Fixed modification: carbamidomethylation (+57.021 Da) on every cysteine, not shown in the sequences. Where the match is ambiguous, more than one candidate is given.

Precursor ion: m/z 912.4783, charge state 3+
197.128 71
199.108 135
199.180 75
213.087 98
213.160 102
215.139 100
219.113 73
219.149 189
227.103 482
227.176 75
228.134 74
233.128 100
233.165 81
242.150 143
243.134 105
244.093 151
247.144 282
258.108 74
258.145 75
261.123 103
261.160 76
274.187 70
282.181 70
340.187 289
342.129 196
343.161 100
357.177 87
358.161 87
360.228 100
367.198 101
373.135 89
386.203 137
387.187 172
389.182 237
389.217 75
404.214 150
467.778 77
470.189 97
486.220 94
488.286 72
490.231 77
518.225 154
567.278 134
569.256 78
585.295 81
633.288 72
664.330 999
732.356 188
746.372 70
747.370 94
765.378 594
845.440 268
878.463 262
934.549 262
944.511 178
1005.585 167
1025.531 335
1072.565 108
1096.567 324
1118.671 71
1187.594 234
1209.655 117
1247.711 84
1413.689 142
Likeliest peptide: VFIQDEIVQDPELLAFLTPYQEK
Probability correct: 0.99
Not ruled out: nothing close
Modifications: none
Formula: C128H195N27O39
Calculated monoisotopic mass: 2734.4105 Da
Matched intensity: 88%
Bonds covered: 17 of 22
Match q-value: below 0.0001
Source protein: 5'-nucleotidase (nutA, B6EHI5)
Location: 336-358
Organism: Aliivibrio salmonicida
Order not fixed by the main ion series: V1-F2, D5-E6, P11-E12, Q21-K23
Annotated peaks:
* 197.13 = int(LT-H2O)
* 199.11 = int(TP)
* 199.18 = int(LL-CO)
* 213.09 = int(DP)
* 213.16 = int(IV)
* 215.14 = int(LT)
* 219.11 = int(AF)
* 219.15 = a2
* 227.10 = int(PE)
* 227.18 = int(LL)
* 228.13 = int(VQ)
* 233.13 = int(PY-CO)
* 233.17 = int(FI-CO)
* 242.15 = int(IQ)
* 243.13 = int(EI)
* 244.09 = int(QD)
* 247.14 = b2
* 258.11 = int(QE)
* 258.15 = y2-H2O
* 261.12 = int(PY)
* 261.16 = int(FI)
* 340.19 = int(PEL)
* 342.13 = int(DPE)
* 343.16 = int(VQD)
* 357.18 = int(IQD)
* 358.16 = int(DEI)
* 360.23 = b3
* 373.14 = int(QDE)
* 386.20 = y3-H2O
* 387.19 = y3-NH3
* 389.18 = int(PYQ)
* 389.22 = int(FIQ)
* 404.21 = y3
* 470.19 = int(QDPE)
* 486.22 = int(IQDE)
* 488.29 = b4
* 490.23 = int(TPYQ)
* 518.23 = int(PYQE)
* 567.28 = y4
* 664.33 = y5
* 732.36 = b6
* 747.37 = y6-H2O
* 765.38 = y6
* 845.44 = b7
* 878.46 = y7
* 944.51 = b8
* 1025.53 = y8
* 1072.57 = b9
* 1096.57 = y9
* 1187.59 = b10
* 1209.66 = y10
* 1413.69 = b12

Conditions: The biological material was derived from Aliivibrio salmonicida LFI1238. Recorded for this sample: strain: LFI1238; medium: minimal medium with 1% beta-chitin as sole carbon source; time: mid-exponential phase. Proteins were cut into peptides with trypsin. Instrument: Q Exactive (fragmentation by HCD).